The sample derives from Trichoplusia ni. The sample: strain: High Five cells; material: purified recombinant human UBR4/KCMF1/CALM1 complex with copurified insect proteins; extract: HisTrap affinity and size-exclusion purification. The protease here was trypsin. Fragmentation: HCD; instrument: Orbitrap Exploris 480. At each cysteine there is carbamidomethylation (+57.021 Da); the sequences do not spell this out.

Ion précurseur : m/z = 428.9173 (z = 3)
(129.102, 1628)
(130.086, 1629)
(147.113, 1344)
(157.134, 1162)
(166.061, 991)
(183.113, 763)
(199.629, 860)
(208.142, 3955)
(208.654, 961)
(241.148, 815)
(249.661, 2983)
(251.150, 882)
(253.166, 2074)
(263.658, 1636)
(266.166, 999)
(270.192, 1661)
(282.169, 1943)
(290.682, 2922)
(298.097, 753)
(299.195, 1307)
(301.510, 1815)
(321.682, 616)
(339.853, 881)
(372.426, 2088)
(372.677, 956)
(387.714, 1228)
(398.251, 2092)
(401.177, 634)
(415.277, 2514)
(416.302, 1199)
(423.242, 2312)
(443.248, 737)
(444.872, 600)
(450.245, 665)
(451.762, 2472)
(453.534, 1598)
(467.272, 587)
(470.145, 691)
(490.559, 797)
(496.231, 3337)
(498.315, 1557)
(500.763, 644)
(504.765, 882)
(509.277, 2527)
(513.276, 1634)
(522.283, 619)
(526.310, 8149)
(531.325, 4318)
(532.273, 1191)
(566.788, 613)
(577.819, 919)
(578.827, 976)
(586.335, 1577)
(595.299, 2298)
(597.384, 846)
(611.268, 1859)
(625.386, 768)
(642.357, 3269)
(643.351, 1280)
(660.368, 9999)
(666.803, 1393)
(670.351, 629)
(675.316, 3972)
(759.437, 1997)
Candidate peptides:
1. LRQQVEDRLK, probability 99%
PTMs: none; Formula: C54H97N19O17; Calculated mass: 1283.7310 Da; Error: -0.7 ppm; Share of listed intensity explained: 48%; Cleavages seen: 9 of 9; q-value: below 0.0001; From protein: Nucleolar protein 56 (LOC113494788, A0A7E5VL44); Protein positions: 399-408; Species: Trichoplusia ni; Precursor neutral mass: 1283.730 Da
Annotated peaks: 129.102 -> y1-H2O, 130.086 -> y1-NH3, 147.113 -> y1, 199.629 -> b3 2+, 208.654 -> y3 2+, 253.166 -> b2-NH3, 263.658 -> b4 2+, 266.166 -> y4 2+, 270.192 -> b2, 321.682 -> y5-H2O 2+, 398.251 -> b3, 401.177 -> int(EDR), 416.302 -> y3, 423.242 -> p-NH3 3+, 498.315 -> a4, 504.765 -> b8-NH3 2+, 513.276 -> b8 2+, 526.310 -> b4, 531.325 -> y4, 577.819 -> y9-NH3 2+, 586.335 -> y9 2+, 642.357 -> y5-H2O, 660.368 -> y5, 759.437 -> y6